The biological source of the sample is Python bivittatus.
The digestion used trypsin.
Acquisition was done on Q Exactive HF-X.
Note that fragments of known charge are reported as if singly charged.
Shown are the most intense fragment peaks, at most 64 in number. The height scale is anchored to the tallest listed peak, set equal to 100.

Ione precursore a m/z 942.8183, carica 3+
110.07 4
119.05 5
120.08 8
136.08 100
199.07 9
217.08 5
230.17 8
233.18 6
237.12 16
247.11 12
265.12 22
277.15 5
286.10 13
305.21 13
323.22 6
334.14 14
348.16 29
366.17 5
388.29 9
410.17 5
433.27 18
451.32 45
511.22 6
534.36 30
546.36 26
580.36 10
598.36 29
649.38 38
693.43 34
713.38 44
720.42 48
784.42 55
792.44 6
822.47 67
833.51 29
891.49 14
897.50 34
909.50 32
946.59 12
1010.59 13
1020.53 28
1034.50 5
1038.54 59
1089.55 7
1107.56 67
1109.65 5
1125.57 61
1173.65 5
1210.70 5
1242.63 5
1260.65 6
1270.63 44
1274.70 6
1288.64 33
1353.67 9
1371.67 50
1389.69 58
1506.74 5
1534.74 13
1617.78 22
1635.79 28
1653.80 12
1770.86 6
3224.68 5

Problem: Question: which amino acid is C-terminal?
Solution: Lysine [K].

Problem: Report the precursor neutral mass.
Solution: In daltons, 2825.433, from (m/z − 1.00728) × 3.

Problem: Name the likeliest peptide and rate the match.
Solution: [TMTpro]-QLFESESYTYTYLLADM[Oxidation]K[TMTpro]
Confidence: high, 99%

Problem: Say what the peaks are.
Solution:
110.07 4 n/a
119.05 5 n/a
120.08 8 imm(F)
136.08 100 imm(Y)
199.07 9 ES-H2O internal
217.08 5 ES internal
230.17 8 n/a
233.18 6 n/a
237.12 16 YT-CO internal
247.11 12 YT-H2O internal
265.12 22 YT internal
277.15 5 YL internal
286.10 13 n/a
305.21 13 cleaved tag
323.22 6 n/a
334.14 14 n/a
348.16 29 TYT-H2O internal
366.17 5 TYT internal
388.29 9 n/a
410.17 5 n/a
433.27 18 b1
451.32 45 y1
511.22 6 n/a
534.36 30 y2-CH4SO
546.36 26 b2
580.36 10 n/a
598.36 29 y2
649.38 38 y3-CH4SO
693.43 34 b3
713.38 44 y3
720.42 48 y4-CH4SO
784.42 55 y4
792.44 6 n/a
822.47 67 b4
833.51 29 y5-CH4SO
891.49 14 b5-H2O
897.50 34 y5
909.50 32 b5
946.59 12 y6-CH4SO
1010.59 13 y6
1020.53 28 b6-H2O
1034.50 5 n/a
1038.54 59 b6
1089.55 7 n/a
1107.56 67 b7-H2O
1109.65 5 y7-CH4SO
1125.57 61 b7
1173.65 5 y7
1210.70 5 y8-CH4SO
1242.63 5 n/a
1260.65 6 a8
1270.63 44 b8-H2O
1274.70 6 y8
1288.64 33 b8
1353.67 9 n/a
1371.67 50 b9-H2O
1389.69 58 b9
1506.74 5 n/a
1534.74 13 b10-H2O
1617.78 22 n/a
1635.79 28 b11-H2O
1653.80 12 b11
1770.86 6 n/a
3224.68 5 n/a

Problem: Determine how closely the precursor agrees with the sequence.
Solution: The error is 0.0 ppm, given a calculated m/z of 942.8183.

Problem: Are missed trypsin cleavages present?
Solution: Count: 0.

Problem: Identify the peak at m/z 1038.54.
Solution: For m/z 1038.54, the assignment is b6: the first 6 residues (QLFESE), charge 1+.